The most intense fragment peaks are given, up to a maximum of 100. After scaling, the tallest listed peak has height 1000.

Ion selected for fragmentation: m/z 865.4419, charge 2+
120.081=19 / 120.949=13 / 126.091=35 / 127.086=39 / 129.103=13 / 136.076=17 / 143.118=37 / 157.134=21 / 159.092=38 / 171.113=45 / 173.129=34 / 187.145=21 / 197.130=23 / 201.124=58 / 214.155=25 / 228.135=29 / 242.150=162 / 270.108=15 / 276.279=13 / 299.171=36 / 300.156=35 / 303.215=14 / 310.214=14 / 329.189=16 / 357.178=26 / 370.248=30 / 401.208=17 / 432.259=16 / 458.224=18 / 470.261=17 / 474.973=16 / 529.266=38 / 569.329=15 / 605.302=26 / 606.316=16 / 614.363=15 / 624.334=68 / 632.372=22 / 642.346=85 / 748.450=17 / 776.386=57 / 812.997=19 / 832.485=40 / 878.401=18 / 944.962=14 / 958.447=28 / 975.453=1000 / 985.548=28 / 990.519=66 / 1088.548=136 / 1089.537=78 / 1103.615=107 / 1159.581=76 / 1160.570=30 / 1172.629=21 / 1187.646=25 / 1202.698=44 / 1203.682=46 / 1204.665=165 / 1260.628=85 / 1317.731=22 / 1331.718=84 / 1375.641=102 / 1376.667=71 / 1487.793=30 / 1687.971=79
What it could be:
1. GLAIDTALPSGEE[+57.0215]FPR, probability 0.55
2. another sequence or form, probability 0.45
Explained peaks: y4 (605.302) | y7 (878.401) | y8 (975.453) | y9 (1088.548) | y10 (1159.581) | y11 (1260.628) | y12 (1375.641) | b2 (171.113) | b3 (242.150) | b5 (470.261) | b7 (642.346) | b7-H2O (624.334) | a2 (143.118) | a3 (214.155) | int(AID) (300.156) | imm(F) (120.081)

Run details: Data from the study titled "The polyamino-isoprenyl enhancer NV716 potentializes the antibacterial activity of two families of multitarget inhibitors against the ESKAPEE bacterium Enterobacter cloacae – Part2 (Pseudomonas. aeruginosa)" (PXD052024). The biological material was derived from Pseudomonas aeruginosa BWHPSA046. Lysate (1 mg/mL) incubated with CyC32yne 200 µM or DMSO overnight; click reaction with desthiobiotin-PEG3-azide; acetone precipitation; streptavidin enrichment; in-gel trypsin digestion; nanoLC-MS/MS on Q Exactive Plus (HCD). Recorded for this sample: strain: PAO1; material: total cell lysate; extract: streptavidin enrichment of desthiobiotin-clicked proteins. Cleavage enzyme: trypsin. These spectra were measured on Q Exactive Plus. Where isotope peaks gave a fragment's charge, it was converted to its singly charged m/z.